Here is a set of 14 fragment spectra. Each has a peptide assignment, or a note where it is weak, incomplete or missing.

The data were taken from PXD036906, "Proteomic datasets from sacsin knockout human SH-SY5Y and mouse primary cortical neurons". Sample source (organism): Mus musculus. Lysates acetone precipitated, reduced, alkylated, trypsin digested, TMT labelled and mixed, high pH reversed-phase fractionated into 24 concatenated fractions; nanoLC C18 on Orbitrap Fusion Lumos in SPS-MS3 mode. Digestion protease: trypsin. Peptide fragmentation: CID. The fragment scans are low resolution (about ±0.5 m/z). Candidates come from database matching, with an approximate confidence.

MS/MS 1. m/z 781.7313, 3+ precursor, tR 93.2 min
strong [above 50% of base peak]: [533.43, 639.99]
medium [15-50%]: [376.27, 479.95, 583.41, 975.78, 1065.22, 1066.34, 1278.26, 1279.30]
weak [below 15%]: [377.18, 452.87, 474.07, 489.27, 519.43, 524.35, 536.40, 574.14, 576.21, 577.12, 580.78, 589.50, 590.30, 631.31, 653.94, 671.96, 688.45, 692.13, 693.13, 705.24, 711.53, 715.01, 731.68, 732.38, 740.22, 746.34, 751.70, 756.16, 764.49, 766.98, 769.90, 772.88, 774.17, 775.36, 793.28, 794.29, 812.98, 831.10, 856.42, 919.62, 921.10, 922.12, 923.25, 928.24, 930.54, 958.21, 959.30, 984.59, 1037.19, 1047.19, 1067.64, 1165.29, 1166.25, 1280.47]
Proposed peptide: (+229.16)-YADLTEDQLP(+15.99)SC(+57.02)ESLK(+229.16)
Posterior probability: 70%
Alternative assignments: none of these (prob. 30%)
Ions assigned:
- 639.99: b9++
- 533.43: y7++
- 1065.22: y7
- 1066.34: y7 isotope
- 1278.26: b9
- 583.41: b8++
- 1279.30: b9 isotope
- 975.78: y15++
- 376.27: y1
- 922.12: b6
- 740.22: b11++
- 590.30: y8++
- 923.25: b6 isotope
- 1165.29: b8
- 489.27: y2
- 692.13: b4
- 793.28: b5
- 576.21: y3
- 705.24: y4
- 377.18: y1 isotope
- 1037.19: b7
- 794.29: b5 isotope
- 693.13: b4 isotope

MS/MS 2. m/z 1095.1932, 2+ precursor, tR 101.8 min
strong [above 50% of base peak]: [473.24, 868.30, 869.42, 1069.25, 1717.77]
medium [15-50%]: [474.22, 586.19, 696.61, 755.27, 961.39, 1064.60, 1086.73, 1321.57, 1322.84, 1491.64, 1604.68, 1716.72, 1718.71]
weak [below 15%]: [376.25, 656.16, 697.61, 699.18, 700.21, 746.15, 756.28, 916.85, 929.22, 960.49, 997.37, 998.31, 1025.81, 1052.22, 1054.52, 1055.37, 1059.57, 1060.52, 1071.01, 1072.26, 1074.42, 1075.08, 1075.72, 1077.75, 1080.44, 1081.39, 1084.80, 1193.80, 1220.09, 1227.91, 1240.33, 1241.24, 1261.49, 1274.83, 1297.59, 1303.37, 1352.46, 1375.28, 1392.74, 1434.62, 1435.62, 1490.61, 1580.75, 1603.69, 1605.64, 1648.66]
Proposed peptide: (+229.16)-IAQGGVLPNIQAVLLPK(+229.16)
Posterior probability: 99%
Molecular formula: C96[13C]8H179N23[15N]2O25
Monoisotopic mass: 2188.3713 Da
Mass error: +0.2 ppm
Cleavage: one end was not made by the enzyme
Residues whose order the peaks leave open: I1-G5, P8-I10, A12-V13
Ions assigned:
- 473.24: y2
- 869.42: y6
- 868.30: b7
- 474.22: y2 isotope
- 1321.57: y10
- 1716.72: b15
- 755.27: b6
- 586.19: y3
- 1086.73: parent-NH3++
- 1490.61: b13
- 699.18: y4
- 756.28: b6 isotope
- 376.25: y1
- 1603.69: b14
- 1434.62: y11
- 656.16: b5
- 997.37: y7

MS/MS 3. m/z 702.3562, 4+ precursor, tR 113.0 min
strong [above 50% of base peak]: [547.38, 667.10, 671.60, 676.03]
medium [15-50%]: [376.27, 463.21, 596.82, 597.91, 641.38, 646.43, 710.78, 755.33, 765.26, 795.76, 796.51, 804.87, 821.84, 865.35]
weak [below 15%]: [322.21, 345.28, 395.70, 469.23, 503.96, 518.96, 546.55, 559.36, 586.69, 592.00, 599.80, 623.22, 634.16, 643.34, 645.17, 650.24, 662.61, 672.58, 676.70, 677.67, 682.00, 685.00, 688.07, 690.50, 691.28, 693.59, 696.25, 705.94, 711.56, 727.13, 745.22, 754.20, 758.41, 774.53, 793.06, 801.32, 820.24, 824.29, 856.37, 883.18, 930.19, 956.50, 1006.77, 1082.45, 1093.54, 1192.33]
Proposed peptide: (+229.16)-WGEAGAEYVVESTGVFTTM(+57.02)EK(+229.16)
Posterior probability: 40%
Alternative assignments: none of these (prob. 60%)
Ions assigned:
- 547.38: b8++
- 596.82: b9++
- 795.76: b13-H2O++
- 646.43: b10++
- 376.27: y1
- 804.87: b13++
- 710.78: b11++
- 754.20: b12++
- 883.18: b15++
- 824.29: b14-H2O++
- 956.50: b16++
- 1093.54: b8
- 758.41: y11++
- 801.32: b6

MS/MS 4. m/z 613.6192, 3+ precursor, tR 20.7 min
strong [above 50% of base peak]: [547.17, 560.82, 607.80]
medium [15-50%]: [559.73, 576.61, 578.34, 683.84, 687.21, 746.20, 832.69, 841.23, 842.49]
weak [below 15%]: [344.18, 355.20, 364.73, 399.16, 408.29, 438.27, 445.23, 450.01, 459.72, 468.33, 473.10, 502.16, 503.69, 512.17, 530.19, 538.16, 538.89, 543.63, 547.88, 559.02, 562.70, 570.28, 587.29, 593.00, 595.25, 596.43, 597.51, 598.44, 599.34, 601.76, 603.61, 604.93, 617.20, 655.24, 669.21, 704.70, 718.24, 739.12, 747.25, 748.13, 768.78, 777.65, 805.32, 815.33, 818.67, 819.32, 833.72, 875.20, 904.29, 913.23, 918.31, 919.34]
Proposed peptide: unidentified

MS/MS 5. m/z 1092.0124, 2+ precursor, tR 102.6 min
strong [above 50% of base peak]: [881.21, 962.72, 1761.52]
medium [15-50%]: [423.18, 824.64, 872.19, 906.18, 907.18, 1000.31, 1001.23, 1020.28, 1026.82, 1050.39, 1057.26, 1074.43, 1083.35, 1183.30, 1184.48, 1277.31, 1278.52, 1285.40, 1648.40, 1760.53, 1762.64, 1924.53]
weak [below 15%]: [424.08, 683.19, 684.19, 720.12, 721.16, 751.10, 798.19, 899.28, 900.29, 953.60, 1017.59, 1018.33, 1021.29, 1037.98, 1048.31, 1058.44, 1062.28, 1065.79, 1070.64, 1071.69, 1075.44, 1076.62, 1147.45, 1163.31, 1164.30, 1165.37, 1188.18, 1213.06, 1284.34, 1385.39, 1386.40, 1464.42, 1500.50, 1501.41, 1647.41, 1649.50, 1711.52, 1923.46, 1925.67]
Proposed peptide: (+229.16)-NESC(+57.02)SVNYTTDFIYQL
Posterior probability: 99%
Molecular formula: C93[13C]4H144N21[15N]O33S
Monoisotopic mass: 2182.0091 Da
Mass error: +0.5 ppm
Protein's organism: Mus musculus
Cleavage: one end was not made by the enzyme
Residues whose order the peaks leave open: N1-C4, S5-V6, Y14-L16
Ions assigned:
- 881.21: y7-H2O
- 906.18: b6
- 1183.30: b8
- 1083.35: parent-H2O++
- 907.18: b6 isotope
- 1760.53: b13
- 423.18: y3
- 1000.31: y8
- 1020.28: b7
- 1277.31: y10
- 1501.41: b11 isotope
- 1500.50: b11
- 1021.29: b7 isotope
- 1284.34: b9
- 720.12: b4
- 1647.41: b12
- 1163.31: y9
- 899.28: y7
- 683.19: y5
- 424.08: y3 isotope
- 798.19: y6
- 721.16: b4 isotope
- 1385.39: b10

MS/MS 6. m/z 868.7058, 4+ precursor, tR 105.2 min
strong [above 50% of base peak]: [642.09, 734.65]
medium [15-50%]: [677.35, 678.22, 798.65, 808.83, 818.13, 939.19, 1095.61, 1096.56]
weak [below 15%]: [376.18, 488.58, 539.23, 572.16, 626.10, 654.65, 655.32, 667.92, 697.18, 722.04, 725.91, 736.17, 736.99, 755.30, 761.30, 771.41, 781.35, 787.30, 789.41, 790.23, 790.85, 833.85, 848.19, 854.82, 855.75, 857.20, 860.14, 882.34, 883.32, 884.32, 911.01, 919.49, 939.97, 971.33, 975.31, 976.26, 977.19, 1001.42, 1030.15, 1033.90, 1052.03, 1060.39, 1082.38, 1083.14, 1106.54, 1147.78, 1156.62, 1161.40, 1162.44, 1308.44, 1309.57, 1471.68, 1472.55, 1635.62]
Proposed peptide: (+229.16)-LGLALN(+0.98)YSVFYYEIQNAPEQAC(+57.02)HLAK(+229.16)
Posterior probability: 85%
Alternative assignments: none of these (prob. 15%)
Molecular formula: C154[13C]8H245N35[15N]2O45S
Monoisotopic mass: 3470.7950 Da
Mass error: -0.3 ppm
Protein's organism: Mus musculus
Residues whose order the peaks leave open: L1-Y11, P18-A25
Ions assigned:
- 642.09: y9++
- 734.65: y11++
- 1095.61: b17++
- 677.35: y10++
- 798.65: y12++
- 818.13: b12++
- 939.19: b14++
- 1060.39: b16++
- 1001.42: y15++
- 882.34: b13++
- 854.82: y13++
- 376.18: y1
- 919.49: y14++

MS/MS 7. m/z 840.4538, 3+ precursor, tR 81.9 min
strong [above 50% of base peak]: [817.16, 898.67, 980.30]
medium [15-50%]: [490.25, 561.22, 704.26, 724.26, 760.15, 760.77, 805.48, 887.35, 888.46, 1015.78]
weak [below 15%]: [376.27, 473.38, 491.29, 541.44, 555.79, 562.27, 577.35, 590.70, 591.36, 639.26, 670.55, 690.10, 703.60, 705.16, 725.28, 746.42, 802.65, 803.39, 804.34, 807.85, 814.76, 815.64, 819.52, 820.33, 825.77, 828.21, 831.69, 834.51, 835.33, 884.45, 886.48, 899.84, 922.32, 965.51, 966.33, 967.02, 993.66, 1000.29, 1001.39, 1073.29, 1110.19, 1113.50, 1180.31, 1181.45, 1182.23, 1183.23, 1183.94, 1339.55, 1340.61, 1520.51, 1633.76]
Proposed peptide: (+229.16)-RH(+15.99)PYFYAPELLYYANK(+229.16)
Posterior probability: 40%
Alternative assignments: (+229.16)-RHP(+15.99)YFYAPELLYYANK(+229.16) (prob. 30%); none of these (prob. 30%)
The fragments leave the site open.
Ions assigned for the leading candidate:
- 817.16: b11++
- 898.67: b12++
- 980.30: b13++
- 1015.78: b14++
- 724.26: y4
- 561.22: y3
- 887.35: y5
- 760.77: b10++
- 888.46: y5 isotope
- 490.25: y2
- 704.26: b9++
- 590.70: b7++
- 725.28: y4 isotope
- 670.55: y9++
- 834.51: parent-H2O+++
- 1000.29: y6
- 562.27: y3 isotope
- 491.29: y2 isotope
- 1339.55: y9
- 376.27: y1
- 1113.50: y7
- 639.26: b8++
- 807.85: b11-H2O++

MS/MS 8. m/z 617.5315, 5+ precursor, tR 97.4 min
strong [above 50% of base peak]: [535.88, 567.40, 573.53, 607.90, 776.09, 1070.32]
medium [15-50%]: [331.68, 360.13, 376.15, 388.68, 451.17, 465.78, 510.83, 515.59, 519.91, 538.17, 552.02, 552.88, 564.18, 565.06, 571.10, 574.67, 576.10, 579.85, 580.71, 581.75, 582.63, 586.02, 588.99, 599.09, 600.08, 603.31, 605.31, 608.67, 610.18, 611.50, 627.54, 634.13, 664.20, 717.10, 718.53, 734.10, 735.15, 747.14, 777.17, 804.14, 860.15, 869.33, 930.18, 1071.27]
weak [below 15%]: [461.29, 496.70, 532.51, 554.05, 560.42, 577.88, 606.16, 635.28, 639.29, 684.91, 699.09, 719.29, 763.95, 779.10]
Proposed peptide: (+229.16)-GGGGFGGGPGPGGLQSGQTIALPAQGLIEFR isolated at M+1
Posterior probability: 90%
Molecular formula: C134[13C]4H217N38[15N]O41
Monoisotopic mass: 3081.6199 Da
Protein's organism: Mus musculus
Residues whose order the peaks leave open: G1-F5, G6-G17, Q18-I20, A21-L27, E29-R31
Ions assigned:
- 607.90: y11++
- 564.18: y4
- 605.31: b5
- 451.17: y3
- 779.10: y14++
- 763.95: b17++

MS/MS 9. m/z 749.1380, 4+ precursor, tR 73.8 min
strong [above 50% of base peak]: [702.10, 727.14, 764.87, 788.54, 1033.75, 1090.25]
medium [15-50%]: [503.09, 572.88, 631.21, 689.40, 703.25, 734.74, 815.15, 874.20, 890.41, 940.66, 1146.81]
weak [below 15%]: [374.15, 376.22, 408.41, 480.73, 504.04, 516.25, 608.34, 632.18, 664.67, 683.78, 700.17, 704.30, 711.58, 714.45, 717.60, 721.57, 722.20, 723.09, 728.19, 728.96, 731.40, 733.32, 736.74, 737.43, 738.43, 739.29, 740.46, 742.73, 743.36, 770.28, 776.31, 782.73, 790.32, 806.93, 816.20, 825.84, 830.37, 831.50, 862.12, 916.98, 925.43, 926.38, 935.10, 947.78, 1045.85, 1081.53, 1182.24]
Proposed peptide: (+229.16)-TC(+57.02)LGELGAIAQVHAENGDIIAQEQAR
Posterior probability: 99%
Molecular formula: C123[13C]4H210N37[15N]O43S
Monoisotopic mass: 2992.5239 Da
Mass error: -0.3 ppm
Protein's organism: Mus musculus
Cleavage: one end was not made by the enzyme
Residues whose order the peaks leave open: T1-L6, A10-V12, H13-D18, Q24-R26
Ions assigned:
- 1033.75: b18++
- 1090.25: b19++
- 702.10: y6
- 631.21: y5
- 815.15: y7
- 703.25: y6 isotope
- 1146.81: b20++
- 890.41: b15++ or y16++
- 503.09: y4
- 572.88: b9++
- 516.25: b8++
- 816.20: y7 isotope
- 925.43: y17++
- 480.73: b7++
- 1182.24: b21++
- 632.18: y5 isotope
- 1045.85: y20++
- 374.15: y3
- 776.31: y14++
- 504.04: y4 isotope

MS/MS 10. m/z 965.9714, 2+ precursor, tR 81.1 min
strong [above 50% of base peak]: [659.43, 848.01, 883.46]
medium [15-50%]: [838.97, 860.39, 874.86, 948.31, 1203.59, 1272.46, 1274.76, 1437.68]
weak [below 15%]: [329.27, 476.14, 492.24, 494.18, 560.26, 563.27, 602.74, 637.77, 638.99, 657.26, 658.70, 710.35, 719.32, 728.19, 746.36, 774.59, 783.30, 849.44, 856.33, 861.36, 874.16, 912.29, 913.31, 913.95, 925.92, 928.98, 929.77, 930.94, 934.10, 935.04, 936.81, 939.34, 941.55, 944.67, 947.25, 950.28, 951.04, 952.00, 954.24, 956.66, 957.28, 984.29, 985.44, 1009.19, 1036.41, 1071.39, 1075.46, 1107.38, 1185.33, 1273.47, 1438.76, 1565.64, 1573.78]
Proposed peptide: (+229.16)-QTTVSNSQQAYQEAF
Posterior probability: 99%
Molecular formula: C80[13C]4H128N21[15N]O30
Monoisotopic mass: 1929.9271 Da
Mass error: +0.6 ppm
Protein's organism: Mus musculus
Cleavage: one end was not made by the enzyme
Residues whose order the peaks leave open: E13-F15
Ions assigned:
- 659.43: b4
- 1437.68: b11
- 1274.76: b10
- 1272.46: y11
- 860.39: b6
- 1203.59: b9
- 1075.46: b8
- 494.18: y4
- 856.33: y7
- 1071.39: y9
- 657.26: y5
- 746.36: b5
- 1565.64: b12
- 728.19: y6
- 1438.76: b11 isotope
- 560.26: b3
- 710.35: y6-H2O
- 1273.47: y11 isotope
- 984.29: y8
- 861.36: b6 isotope
- 1185.33: y10
- 1573.78: y14
- 476.14: y4-H2O

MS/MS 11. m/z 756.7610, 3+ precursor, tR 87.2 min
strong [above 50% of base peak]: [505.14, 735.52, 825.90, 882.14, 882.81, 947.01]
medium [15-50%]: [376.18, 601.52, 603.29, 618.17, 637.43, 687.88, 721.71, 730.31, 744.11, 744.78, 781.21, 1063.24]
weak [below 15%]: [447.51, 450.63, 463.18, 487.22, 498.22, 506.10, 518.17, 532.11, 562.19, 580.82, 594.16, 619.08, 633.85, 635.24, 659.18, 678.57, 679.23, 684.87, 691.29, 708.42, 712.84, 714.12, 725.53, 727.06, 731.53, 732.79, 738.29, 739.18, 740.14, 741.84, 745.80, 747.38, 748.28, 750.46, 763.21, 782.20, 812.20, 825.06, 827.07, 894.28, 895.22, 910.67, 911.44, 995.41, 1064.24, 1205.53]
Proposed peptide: (+229.16)-HSQ(+0.98)FIGYPITLYLEK(+229.16)
Posterior probability: 95%
Molecular formula: C103[13C]8H168N20[15N]2O28
Monoisotopic mass: 2267.2608 Da
Mass error: +0.2 ppm
Protein's organism: Mus musculus
Residues whose order the peaks leave open: H1-F4, I5-G6
Ions assigned:
- 735.52: b11-H2O++
- 947.01: b14++
- 825.90: b12++
- 882.81: b13++
- 505.14: y2
- 781.21: y4
- 618.17: y3
- 376.18: y1
- 603.29: y8++
- 744.11: b11++
- 687.88: b10++
- 730.31: b4
- 637.43: b9++
- 1063.24: b7
- 782.20: y4 isotope
- 447.51: y5++
- 532.11: b7++
- 679.23: b10-NH3++ or b10-H2O++
- 894.28: y5
- 995.41: y6
- 619.08: y3 isotope
- 1205.53: y8
- 1064.24: b7 isotope
- 506.10: y2 isotope
- 450.63: b6++
- 580.82: b8++
- 487.22: y2-H2O
- 895.22: y5 isotope
- 684.87: y9++
- 498.22: y6++
- 763.21: y4-H2O

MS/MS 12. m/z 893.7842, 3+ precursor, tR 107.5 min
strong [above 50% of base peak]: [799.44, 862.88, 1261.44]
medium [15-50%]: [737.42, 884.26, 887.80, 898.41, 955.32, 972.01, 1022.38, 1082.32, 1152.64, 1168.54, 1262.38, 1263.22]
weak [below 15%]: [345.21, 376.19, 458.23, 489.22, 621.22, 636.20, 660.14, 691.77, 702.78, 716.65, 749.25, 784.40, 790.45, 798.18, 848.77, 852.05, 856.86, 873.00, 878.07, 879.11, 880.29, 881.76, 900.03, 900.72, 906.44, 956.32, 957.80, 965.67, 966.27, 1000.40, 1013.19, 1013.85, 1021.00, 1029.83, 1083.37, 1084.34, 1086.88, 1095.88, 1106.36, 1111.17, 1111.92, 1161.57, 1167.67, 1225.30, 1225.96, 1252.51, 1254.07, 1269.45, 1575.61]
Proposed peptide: (+229.16)-DLYQMSDSQLYEAFTFLK(+229.16) with a sodium ion in place of a proton (+21.982 Da) (unlocalised)
Posterior probability: 90%
Protein's organism: Mus musculus
Ions assigned:
- 799.44: y11++
- 862.88: b12++
- 1082.32: b7
- 887.80: parent-H2O+++
- 972.01: b14++
- 737.42: y4
- 1022.38: b15++
- 1152.64: b17++
- 1168.54: y17++
- 884.26: y5
- 955.32: y6
- 898.41: b13++
- 636.20: y3
- 489.22: y2
- 1111.92: y16++
- 1086.88: b16-H2O++
- 749.25: b4
- 376.19: y1
- 1095.88: b16++
- 345.21: b1
- 1083.37: b7 isotope
- 621.22: b3
- 856.86: y12++
- 1252.51: y8-NH3
- 1029.83: y15++
- 458.23: b2
- 790.45: y11-H2O++
- 956.32: y6 isotope
- 1269.45: y8
- 1021.00: y15-H2O++
- 1106.36: y7
- 691.77: y9++

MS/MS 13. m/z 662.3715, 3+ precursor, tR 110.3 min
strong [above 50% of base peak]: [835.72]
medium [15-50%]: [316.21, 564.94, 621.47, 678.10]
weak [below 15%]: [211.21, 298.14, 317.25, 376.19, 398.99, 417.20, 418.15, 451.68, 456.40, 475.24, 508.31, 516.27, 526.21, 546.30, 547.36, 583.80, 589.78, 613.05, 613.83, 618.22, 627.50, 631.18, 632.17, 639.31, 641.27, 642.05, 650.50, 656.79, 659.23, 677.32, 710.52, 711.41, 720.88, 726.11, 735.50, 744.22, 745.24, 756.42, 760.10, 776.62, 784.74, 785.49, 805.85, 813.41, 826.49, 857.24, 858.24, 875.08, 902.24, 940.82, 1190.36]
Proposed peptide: (+229.16)-SENVQDLLLLDVTPLS
Posterior probability: 90%
Molecular formula: C85[13C]4H150N19[15N]O30
Monoisotopic mass: 1984.0931 Da
Mass error: -0.2 ppm
Cleavage: one end was not made by the enzyme
Residues whose order the peaks leave open: S1-L7, P14-L15
Ions assigned:
- 835.72: b13++
- 621.47: b9++
- 564.94: b8++
- 678.10: b10++
- 316.21: y3
- 784.74: b12++
- 940.82: b15++
- 631.18: y6
- 508.31: b7++
- 744.22: y7
- 417.20: y4
- 735.50: b11++
- 857.24: y8
- 632.17: y6 isotope
- 875.08: b14-H2O++
- 745.24: y7 isotope
- 858.24: y8 isotope

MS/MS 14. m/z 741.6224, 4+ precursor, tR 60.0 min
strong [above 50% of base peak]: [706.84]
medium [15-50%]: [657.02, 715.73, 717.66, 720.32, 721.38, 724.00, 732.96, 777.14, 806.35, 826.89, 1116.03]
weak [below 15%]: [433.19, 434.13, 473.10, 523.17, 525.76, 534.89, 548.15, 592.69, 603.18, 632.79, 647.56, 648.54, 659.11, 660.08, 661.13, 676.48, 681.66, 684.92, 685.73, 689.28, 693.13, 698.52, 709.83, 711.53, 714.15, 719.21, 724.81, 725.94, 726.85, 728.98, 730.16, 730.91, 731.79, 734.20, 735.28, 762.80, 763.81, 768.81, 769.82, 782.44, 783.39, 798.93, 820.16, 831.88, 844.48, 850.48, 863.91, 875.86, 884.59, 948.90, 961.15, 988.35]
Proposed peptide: (+229.16)-TETVC(+57.02)TFQDGALVQH(+57.02)QQWDGK(+229.16)
Posterior probability: 70%
Alternative assignments: none of these (prob. 30%)
Ions assigned:
- 706.84: y9++
- 720.32: b11++
- 826.89: y12++ or b13++
- 657.02: y8++
- 777.14: b12++
- 715.73: y16+++
- 1116.03: b17++
- 548.15: y3
- 884.59: y13++
- 762.80: y10++ or y17-H2O+++
- 844.48: y5-H2O
- 684.92: b10++
- 433.19: y2